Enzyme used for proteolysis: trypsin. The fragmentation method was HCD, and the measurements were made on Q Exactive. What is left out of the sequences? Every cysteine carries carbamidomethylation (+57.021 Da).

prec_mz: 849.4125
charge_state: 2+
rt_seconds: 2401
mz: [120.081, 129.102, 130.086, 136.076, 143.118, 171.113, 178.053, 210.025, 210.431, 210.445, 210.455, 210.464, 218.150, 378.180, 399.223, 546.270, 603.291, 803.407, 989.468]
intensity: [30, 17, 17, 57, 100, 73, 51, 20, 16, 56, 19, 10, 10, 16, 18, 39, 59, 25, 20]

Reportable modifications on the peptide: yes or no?
No, none to report.

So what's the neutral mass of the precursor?
(m/z − 1.00728) × 2 = 1696.810 Da.

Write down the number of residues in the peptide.
A total of 16 residues.

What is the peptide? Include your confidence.
AVIDYFADSLGPACAK, 99%

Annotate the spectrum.
120.08 -> immonium F; 129.10 -> y1-H2O; 130.09 -> y1-NH3; 136.08 -> immonium Y; 143.12 -> a2; 171.11 -> b2; 218.15 -> y2; 378.18 -> y3; 399.22 -> b4; 546.27 -> y5; 603.29 -> y6; 803.41 -> y8; 989.47 -> y10

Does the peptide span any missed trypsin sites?
No site was missed.